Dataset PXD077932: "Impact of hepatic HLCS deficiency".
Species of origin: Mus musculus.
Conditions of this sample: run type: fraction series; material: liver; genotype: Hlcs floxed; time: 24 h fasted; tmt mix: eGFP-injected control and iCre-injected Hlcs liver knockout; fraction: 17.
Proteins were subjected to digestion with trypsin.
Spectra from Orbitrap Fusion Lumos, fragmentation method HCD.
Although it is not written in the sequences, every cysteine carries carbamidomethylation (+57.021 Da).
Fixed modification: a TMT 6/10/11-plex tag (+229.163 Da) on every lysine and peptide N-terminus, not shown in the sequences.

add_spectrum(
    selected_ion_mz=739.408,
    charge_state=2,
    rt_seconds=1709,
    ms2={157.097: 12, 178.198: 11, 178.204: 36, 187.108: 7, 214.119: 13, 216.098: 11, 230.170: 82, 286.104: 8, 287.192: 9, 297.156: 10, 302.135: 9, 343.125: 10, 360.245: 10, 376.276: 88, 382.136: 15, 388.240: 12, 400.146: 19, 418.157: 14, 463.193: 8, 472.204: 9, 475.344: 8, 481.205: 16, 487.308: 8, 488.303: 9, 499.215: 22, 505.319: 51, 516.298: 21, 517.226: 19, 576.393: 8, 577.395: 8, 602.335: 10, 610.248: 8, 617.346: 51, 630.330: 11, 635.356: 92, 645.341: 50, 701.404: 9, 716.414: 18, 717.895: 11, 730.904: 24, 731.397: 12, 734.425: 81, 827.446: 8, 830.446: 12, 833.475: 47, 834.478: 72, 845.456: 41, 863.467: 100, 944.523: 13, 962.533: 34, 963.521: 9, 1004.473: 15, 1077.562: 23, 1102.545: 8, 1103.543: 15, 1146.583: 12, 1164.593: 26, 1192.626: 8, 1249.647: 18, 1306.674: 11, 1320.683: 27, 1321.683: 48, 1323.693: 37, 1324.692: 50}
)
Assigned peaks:
* 376.276 = y1
* 230.170 = intact tag
* 617.346 = a4
* 645.341 = b4
* 833.475 = y5
* 516.298 = b3
* 388.240 = b2
* 360.245 = a2
* 287.192 = b1
* 488.303 = a3
* 576.393 = y3
* 475.344 = y2
* 1102.545 = b8
Call: GTQEPCTVK
Confidence in the match: very high, 99%
Elemental formula: C57[13C]8H110N14[15N]2O20S; Monoisotopic mass: 1476.8012 Da; Matched intensity: 26%; Backbone bonds with an ion: 7 of 8; Source protein: Nicotinate phosphoribosyltransferase (Naprt, Q8CC86); Neutral mass: 1476.801 Da; Order not shown by the fragments: P5-C6